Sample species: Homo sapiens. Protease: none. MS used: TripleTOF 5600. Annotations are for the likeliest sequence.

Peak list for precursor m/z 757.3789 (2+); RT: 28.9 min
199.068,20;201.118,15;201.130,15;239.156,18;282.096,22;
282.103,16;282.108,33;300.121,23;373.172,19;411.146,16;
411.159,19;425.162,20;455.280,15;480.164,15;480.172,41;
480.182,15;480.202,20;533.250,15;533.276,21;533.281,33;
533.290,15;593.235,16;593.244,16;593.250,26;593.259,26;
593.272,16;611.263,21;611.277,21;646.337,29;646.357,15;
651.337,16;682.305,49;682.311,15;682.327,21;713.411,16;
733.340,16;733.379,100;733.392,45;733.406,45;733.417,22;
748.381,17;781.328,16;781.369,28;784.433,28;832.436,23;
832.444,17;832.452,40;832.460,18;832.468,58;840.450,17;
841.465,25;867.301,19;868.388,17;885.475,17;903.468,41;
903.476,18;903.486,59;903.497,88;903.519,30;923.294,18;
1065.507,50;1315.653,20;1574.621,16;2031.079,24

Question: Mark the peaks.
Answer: y5 (533.276) | y6 +L (646.357) | y7 +S (733.379) | y8 +V (832.452) | y9 +A (903.486) | b2 +(-17.03)-QS (199.068) | b4 +PD (411.146) | b6 +SL (611.263) | b7 +A (682.305) | b8 +V (781.369) | b9 +S (868.388) | y9-H2O (885.475) | b5-H2O (480.172) | b6-H2O (593.259) | prec-H2O^2 (748.381)

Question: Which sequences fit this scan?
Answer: (-17.03)-QSPDSLAVSLGERAT
How sure: 99%

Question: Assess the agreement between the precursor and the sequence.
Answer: The theoretical m/z is 757.3783, which gives an error of +0.8 ppm.